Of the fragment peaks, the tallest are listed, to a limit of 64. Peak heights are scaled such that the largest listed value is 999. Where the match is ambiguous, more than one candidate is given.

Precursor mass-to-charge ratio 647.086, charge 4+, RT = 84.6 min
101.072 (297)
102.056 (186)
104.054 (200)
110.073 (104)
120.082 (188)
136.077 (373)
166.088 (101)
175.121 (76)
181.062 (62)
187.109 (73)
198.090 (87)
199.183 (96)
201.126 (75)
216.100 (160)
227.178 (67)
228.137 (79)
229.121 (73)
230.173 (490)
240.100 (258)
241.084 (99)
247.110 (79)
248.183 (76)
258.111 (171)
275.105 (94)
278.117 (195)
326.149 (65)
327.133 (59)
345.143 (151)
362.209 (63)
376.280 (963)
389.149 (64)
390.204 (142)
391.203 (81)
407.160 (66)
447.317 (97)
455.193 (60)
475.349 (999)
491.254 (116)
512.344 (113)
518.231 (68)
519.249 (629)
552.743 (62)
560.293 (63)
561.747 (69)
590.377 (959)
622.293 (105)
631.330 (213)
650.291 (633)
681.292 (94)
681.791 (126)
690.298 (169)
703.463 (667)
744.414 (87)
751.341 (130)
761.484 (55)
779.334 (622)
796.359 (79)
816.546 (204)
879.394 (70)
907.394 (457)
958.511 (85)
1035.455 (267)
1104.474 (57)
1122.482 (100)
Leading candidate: (tmt)-C(cam)EMEQQSQEYNILLDVK(tmt)
Estimated probability: 0.99
Elemental formula: C105[13C]8H183N25[15N]2O37S2 | Share of listed intensity explained: 81% | Measured neutral mass: 2584.315 Da | Order not fixed by the main ion series: Q8-I12
Interpreted peaks: imm Q at 101.07, imm E at 102.06, imm M at 104.05, imm Y at 136.08, QS-H2O internal at 198.09, IL-CO internal at 199.18, LD-CO internal at 201.13, QS internal at 216.10, IL internal at 227.18, NI internal at 228.14, LD internal at 229.12, tag ion at 230.17, EQ-H2O internal at 240.10, EQ internal at 258.11, YN internal at 278.12, SQE-H2O internal at 327.13, SQE internal at 345.14, a1+ at 362.21, y1+ at 376.28, EYN-H2O internal at 389.15, b1+ at 390.20, YNI internal at 391.20, EYN internal at 407.16, y2+ at 475.35, a2+ at 491.25, b2+ at 519.25, y3+ at 590.38, a3+ at 622.29, b3+ at 650.29, y4+ at 703.46, a4+ at 751.34, b4+ at 779.33, y5+ at 816.55, a5+ at 879.39, b5+ at 907.39, b6+ at 1035.46, b7-H2O+ at 1104.47, b7+ at 1122.48

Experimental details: Sample details: organism: Mus musculus; material: skin; treatment: vehicle (propylene glycol, ethanol, water); time: 1 week; fraction: 4. Proteins were cut into peptides with trypsin. Mass spectrometer: Q Exactive. Fragmentation method: HCD.